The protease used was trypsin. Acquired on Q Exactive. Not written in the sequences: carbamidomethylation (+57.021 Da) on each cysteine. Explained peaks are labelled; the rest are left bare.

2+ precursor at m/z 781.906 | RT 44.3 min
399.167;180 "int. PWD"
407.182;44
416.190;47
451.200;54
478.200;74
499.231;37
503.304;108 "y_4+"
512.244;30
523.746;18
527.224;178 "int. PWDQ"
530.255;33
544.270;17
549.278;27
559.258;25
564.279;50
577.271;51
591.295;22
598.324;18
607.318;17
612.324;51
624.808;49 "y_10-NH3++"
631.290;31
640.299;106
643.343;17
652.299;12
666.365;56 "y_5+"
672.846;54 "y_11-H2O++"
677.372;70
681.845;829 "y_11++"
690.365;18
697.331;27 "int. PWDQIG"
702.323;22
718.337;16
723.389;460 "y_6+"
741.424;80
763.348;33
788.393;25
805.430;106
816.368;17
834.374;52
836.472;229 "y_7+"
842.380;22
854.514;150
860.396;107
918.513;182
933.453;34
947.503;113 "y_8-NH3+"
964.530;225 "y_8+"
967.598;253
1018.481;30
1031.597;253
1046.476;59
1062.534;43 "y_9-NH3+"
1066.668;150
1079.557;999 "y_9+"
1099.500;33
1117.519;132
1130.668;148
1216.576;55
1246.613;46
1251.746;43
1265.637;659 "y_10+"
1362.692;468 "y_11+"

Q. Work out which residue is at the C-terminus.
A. K (lysine).

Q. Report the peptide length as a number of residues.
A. 13 residues.

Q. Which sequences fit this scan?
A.
* SLPWDQIGYWAVK (prob. 0.99)

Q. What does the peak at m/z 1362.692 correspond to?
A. The signal at m/z 1362.692 is annotated y_11+: the last 11 residues (PWDQIGYWAVK), charge 1+.

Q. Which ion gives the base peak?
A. m/z 1079.557 is y_9+: the last 9 residues (DQIGYWAVK), charge 1+.